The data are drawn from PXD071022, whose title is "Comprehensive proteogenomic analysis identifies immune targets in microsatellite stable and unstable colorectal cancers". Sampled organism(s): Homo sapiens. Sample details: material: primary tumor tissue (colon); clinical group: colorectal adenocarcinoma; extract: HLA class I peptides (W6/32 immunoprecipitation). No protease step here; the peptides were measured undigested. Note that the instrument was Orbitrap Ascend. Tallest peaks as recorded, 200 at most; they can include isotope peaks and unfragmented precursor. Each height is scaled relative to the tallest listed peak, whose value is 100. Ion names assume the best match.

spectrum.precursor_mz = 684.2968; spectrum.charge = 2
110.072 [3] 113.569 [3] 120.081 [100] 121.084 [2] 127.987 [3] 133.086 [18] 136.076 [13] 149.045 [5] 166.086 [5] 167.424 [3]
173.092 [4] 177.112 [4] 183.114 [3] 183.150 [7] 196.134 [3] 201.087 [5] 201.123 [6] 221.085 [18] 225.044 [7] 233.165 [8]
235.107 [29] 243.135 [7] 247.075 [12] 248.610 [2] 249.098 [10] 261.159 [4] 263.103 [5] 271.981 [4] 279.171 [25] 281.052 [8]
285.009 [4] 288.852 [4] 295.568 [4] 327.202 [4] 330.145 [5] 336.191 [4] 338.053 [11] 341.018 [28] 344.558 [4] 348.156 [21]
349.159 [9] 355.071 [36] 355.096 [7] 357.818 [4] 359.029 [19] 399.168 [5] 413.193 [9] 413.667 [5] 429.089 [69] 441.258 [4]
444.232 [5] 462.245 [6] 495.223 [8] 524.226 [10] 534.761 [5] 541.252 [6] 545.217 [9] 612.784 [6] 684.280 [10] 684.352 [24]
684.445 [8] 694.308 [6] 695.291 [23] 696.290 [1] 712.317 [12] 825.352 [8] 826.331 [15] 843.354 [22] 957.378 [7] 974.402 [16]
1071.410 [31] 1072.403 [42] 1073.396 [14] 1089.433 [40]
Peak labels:
120.081,imm. F
1072.403,b9-NH3+
1089.433,b9+
1071.410,b9-H2O+
235.107,internal DF-CO
279.171,y2+
695.291,b6-NH3+
843.354,b7+
974.402,b8+
826.331,b7-NH3+
712.317,b6+
247.075,internal MD
524.226,b4-NH3+
249.098,b2-NH3+
545.217,b9++
413.193,b3+
825.352,b7-H2O+
957.378,b8-NH3+
694.308,b6-H2O+
541.252,b4+
413.667,b7-NH3++
263.103,internal DF
261.159,y2-H2O+
110.072,imm. H
121.084,imm. F M+1
696.290,b6-NH3+ M+1
Sequences that fit: {"QHFQGNMMDFL": "99%"}
PTMs: none
Mass error: -0.6 ppm
Intensity explained: 49%
Bonds covered: 6 of 10
Observed mass: 1366.579 Da